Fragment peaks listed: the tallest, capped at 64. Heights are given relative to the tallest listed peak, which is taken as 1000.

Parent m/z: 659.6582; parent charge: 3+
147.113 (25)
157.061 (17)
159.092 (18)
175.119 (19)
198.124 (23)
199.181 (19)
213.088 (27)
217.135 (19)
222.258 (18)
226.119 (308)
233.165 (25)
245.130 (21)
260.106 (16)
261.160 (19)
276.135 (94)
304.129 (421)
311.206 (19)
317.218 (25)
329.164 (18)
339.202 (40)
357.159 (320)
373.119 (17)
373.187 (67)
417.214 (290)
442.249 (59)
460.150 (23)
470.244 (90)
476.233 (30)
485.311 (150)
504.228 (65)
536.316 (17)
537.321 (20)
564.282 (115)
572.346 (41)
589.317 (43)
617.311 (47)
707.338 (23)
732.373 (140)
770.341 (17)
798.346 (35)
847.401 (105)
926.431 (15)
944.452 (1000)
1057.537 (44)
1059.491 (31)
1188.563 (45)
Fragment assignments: y1 = 147.11 | b2 = 157.06 | internal PQ-CO = 198.12 | internal PD = 213.09 | internal FP-CO = 217.14 | internal PQ = 226.12 | internal FL-CO = 233.17 | internal FP = 245.13 | internal QM = 260.11 | internal FL = 261.16 | a3 = 276.14 | b3 = 304.13 | y3 = 317.22 | internal PAGL = 339.20 | internal PQM = 357.16 | internal PDC[Carbamidomethyl] = 373.12 | internal FPQ = 373.19 | b4 = 417.21 | internal PDC[Carbamidomethyl]S = 460.15 | internal PQMI = 470.24 | y5 = 485.31 | internal FPQM = 504.23 | b5 = 564.28 | y6 = 572.35 | y7 = 732.37 | y8 = 847.40 | y9 = 944.45 | y10 = 1057.54
Assignment: [Formyl]-GAFLFPQMIPDC[Carbamidomethyl]SPAGLK (highly likely, 90%)
Explained intensity: 88%
Backbone bonds with an ion: 12 of 17
Observed mass: 1975.953 Da
Residues whose order the peaks leave open: G1-A2, P6-M8, P14-A15, G16-L17

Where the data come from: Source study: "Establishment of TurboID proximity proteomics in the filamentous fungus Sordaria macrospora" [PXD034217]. The sample comes from Sordaria macrospora. The study establishes TurboID-based proximity labeling (BioID) in the filamentous fungus Sordaria macrospora, using the STRIPAK complex interactor SCI1 as bait. Four biological replicates of a deletion strain complemented with SCI1-TurboID and four of a control strain expressing free TurboID were biotin-boosted, and biotinylated proteins were affinity-enriched and quantified label-free. Sample details: material: mycelium; medium: Sordaria Westergaard's medium with 50 nM biotin and 40 mg/L arginine; time: 4 days growth; treatment: biotin boost 10 µM, 30 min; extract: biotin affinity purification (Strep-Tactin). Cleaved with trypsin. MS used: Q Exactive HF. Note that fragments of known charge are reported as if singly charged.